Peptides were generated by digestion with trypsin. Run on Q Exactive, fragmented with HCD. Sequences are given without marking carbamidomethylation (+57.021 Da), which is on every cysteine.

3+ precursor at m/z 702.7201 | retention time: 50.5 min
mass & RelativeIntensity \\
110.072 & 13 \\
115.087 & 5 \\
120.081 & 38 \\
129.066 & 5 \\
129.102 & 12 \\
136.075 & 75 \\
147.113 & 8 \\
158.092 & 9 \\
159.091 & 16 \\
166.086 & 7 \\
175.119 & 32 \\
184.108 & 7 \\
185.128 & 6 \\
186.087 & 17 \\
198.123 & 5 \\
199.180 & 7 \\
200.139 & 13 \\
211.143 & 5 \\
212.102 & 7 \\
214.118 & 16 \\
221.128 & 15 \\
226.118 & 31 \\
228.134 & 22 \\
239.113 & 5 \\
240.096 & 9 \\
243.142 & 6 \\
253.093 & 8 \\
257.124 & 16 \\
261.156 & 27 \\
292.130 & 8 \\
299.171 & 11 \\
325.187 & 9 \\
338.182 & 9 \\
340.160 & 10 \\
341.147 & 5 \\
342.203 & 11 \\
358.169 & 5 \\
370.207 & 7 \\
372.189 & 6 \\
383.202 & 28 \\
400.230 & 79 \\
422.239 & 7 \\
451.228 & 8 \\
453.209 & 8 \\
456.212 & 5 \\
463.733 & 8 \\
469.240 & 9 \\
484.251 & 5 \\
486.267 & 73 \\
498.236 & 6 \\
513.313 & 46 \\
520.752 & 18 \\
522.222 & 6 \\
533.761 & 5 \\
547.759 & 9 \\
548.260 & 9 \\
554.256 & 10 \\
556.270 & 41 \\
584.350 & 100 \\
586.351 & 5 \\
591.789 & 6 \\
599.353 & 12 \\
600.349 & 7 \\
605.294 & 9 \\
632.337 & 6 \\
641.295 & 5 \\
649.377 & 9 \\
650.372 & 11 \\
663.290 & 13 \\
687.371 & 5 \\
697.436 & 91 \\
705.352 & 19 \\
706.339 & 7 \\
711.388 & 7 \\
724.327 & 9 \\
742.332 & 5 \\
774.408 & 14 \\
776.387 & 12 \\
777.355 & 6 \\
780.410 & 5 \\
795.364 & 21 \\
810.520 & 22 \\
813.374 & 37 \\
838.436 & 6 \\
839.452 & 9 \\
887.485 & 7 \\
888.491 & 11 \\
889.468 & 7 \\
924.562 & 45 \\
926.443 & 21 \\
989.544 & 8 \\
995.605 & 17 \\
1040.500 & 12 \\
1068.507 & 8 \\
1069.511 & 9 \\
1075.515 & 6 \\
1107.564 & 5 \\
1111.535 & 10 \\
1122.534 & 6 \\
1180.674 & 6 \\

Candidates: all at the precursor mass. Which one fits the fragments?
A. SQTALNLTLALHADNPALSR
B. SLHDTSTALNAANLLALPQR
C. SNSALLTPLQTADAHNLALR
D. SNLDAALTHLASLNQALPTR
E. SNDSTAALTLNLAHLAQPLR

Result: B, SLHDTSTALNAANLLALPQR. Matched b and y ions by option: 1 for A, 22 for B, 2 for C, 4 for D and 5 for E.

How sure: high, 90%
Fragment annotation: y_5 584.350, y_6 697.436, y_3 400.230, y_4 513.313, y_8 924.562, b_11²⁺ 556.270, b_8 813.374, y_1 175.119, PQ internal 226.118, y_3-NH3 383.202, LN internal 228.134, y_7 810.520, b_8-H2O 795.364, b_14²⁺ 705.352, b_10²⁺ 520.752, y_9 995.605, NA internal 186.087, NAA internal 257.124, LN-CO internal 200.139, H immonium 110.072, b_10 1040.500, ALN internal 299.171, b_11 1111.535, b_5 554.256, b_3 338.182, b_11-NH3²⁺ isotope 548.260, y_1-NH3 158.092, b_7-H2O 724.327, b_11-NH3²⁺ 547.759, b_9²⁺ 463.733, b_4 453.209, HD internal 253.093, ALNA internal 370.207, b_12²⁺ 591.789, y_11 1180.674, AL internal 185.128, b_6 641.295, LP internal 211.143, b_7 742.332, PQ-CO internal 198.123